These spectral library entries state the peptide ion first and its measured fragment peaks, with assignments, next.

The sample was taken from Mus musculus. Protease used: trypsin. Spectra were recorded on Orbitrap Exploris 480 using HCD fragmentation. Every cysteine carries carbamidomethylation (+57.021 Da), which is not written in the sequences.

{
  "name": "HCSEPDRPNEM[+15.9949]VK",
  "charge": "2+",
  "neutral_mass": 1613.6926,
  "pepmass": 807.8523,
  "msms": [[110.071,62,"imm(H)"],[129.103,6,"y1-H2O"],[130.086,3,"y1-NH3"],[147.113,6,"y1"],[155.093,19],[207.088,3],[227.804,3],[246.181,4,"y2"],[253.075,3],[270.103,4,"a2"],[281.070,7],[298.096,49,"b2"],[301.129,3],[337.106,3],[385.127,5,"b3"],[393.216,4,"y3"],[486.174,3,"a4"],[496.159,4,"b4-H2O"],[514.171,17,"b4"],[604.752,3],[611.748,7,"b10(2+)"],[653.268,11],[653.757,5],[669.352,3,"y6-CH4SO"],[675.792,3],[676.292,4],[685.267,18,"b11(2+)"],[688.799,3],[702.808,7],[703.300,6],[707.321,16,"y12-CH4SO(2+)"],[711.804,5],[720.802,5],[721.327,5],[726.248,8,"b6"],[733.339,5],[734.802,7,"b12(2+)"],[739.324,10,"y12(2+)"],[743.806,3],[744.318,2],[753.338,3],[758.327,8],[758.839,3],[766.845,9],[775.853,100,"precursor-CH4SO(2+)"],[790.340,3],[798.850,9,"precursor-H2O(2+)"],[799.344,11,"precursor-NH3(2+)"],[825.464,7],[882.353,3,"b7"],[889.456,7,"y7"],[1037.535,17,"y9-CH4SO"],[1071.447,3],[1101.533,16,"y9"],[1125.534,3],[1166.572,4,"y10-CH4SO"],[1222.483,4,"b10"],[1230.581,3,"y10"],[1236.593,4],[1253.610,26,"y11-CH4SO"],[1317.611,17,"y11"],[1396.615,3],[1413.642,18,"y12-CH4SO"],[1477.632,9,"y12"]]
}
Assignment confidence: 0.99

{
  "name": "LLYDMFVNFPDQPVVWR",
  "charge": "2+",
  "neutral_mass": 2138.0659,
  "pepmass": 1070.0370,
  "msms": [[120.081,42,"imm(F)"],[129.102,23],[136.076,63,"imm(Y)"],[146.064,14],[147.113,16],[174.058,26],[175.119,38,"y1"],[197.128,22],[199.181,38,"a2"],[200.140,16],[214.155,48],[224.139,16],[227.102,22],[227.175,54,"b2"],[242.150,49],[278.114,25],[288.101,70],[298.212,28],[338.210,13],[355.161,49],[355.234,34],[361.196,20,"y2"],[362.208,21],[373.190,19],[391.199,18],[392.184,17,"int. LYD"],[394.144,12,"int. DMF"],[401.186,35],[410.138,15,"int. YDM"],[460.259,19,"y3"],[468.246,20],[505.269,15,"b4"],[579.315,15],[586.338,15],[587.324,21],[615.324,16],[656.391,30,"y5"],[678.355,43],[778.375,20],[783.383,12,"b6"],[784.450,58,"y6"],[793.382,21],[801.403,17],[802.429,12],[864.427,27,"b7-H2O"],[939.461,18],[957.468,26],[974.474,14],[996.524,100,"y8"],[1001.478,38],[1130.523,34],[1143.589,39,"y9"],[1208.089,15],[1208.586,24],[1243.606,22],[1256.687,15],[1257.637,78,"y10"],[1314.643,25],[1356.708,38,"y11"],[1445.685,32],[1503.772,21,"y12"],[1601.780,32],[1672.788,14],[1800.881,20]]
}
Assignment confidence: 0.99